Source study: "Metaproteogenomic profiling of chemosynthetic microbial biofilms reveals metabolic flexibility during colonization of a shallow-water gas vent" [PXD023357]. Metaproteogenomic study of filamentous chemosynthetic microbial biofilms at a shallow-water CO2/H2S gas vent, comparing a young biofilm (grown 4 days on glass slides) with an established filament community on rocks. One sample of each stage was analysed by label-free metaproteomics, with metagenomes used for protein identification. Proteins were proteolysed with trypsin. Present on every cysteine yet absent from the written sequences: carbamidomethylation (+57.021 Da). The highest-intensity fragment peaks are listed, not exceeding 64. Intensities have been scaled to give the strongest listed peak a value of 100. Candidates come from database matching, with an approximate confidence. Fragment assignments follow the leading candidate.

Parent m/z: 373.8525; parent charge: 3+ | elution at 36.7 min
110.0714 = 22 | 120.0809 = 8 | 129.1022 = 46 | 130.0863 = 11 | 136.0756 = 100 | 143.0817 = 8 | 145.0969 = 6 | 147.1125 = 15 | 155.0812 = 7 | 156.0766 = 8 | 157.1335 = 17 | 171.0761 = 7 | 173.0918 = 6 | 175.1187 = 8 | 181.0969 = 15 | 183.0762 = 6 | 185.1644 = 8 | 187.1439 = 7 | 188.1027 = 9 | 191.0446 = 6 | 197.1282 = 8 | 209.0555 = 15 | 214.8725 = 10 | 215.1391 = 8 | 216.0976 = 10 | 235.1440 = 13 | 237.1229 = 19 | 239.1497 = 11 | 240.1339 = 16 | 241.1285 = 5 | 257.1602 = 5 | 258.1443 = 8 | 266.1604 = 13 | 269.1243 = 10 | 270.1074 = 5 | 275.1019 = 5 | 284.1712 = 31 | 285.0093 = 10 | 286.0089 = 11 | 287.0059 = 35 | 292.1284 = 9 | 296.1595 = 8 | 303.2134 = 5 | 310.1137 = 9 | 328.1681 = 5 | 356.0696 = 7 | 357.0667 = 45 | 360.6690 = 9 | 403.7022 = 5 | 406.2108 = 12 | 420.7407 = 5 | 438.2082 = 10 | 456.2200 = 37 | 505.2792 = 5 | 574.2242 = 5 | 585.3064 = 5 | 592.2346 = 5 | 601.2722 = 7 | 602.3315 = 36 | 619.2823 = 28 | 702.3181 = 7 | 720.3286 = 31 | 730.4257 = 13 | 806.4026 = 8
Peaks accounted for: 110.07 is H immonium; 129.10 is y(1)-H2O; 130.09 is y(1)-NH3; 136.08 is Y immonium; 147.11 is y(1); 188.10 is a(2); 216.10 is b(2); 266.16 is y(2)-H2O; 269.12 is b(3)-H2O; 270.11 is b(3)-NH3; 284.17 is y(2); 310.11 is internal GDH; 360.67 is y(6)++; 438.21 is y(4)-H2O; 456.22 is y(4); 601.27 is y(5)-H2O; 619.28 is y(5); 702.32 is y(6)-H2O; 720.33 is y(6)
Peptide call: NTAITYGDHK, probability 0.99
PTMs: none | Elemental formula: C48H74N14O17 | Calculated mass: 1118.5356 Da | Explained intensity: 47% | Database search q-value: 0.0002 | Order not fixed by the main ion series: N1-T2, A3-I4, G7-D8